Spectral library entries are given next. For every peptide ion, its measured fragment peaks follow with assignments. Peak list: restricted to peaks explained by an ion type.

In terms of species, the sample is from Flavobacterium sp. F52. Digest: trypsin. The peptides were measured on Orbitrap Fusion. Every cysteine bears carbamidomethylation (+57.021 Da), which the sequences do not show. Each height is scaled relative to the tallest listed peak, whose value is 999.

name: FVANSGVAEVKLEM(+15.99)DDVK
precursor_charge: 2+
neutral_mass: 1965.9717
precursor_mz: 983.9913
mz_values: [1221.602, 993.492, 975.477, 974.494, 951.990, 910.451, 902.431, 865.398, 860.923, 825.404, 816.901, 768.383, 746.385, 729.346, 675.342, 658.319, 623.266, 576.275, 559.250, 558.262, 519.255, 318.183, 259.103, 244.131]
intensity_values: [125, 125, 261, 256, 999, 153, 141, 105, 304, 158, 183, 248, 226, 90, 236, 95, 243, 243, 88, 85, 171, 118, 118, 105]
ion: ["y10", "y8", "parent-NH3++", "b10", "parent-CH4SO++", "y17++", "b17-NH3++", "y7", "y16++", "y15++", "y15-NH3++", "y14++", "b8", "b8-NH3", "b7", "b7-NH3", "y5", "b6", "b6-NH3", "b6-H2O", "b5", "b3", "int(NSG)", "int(SGV)"]
Reliability: 0.99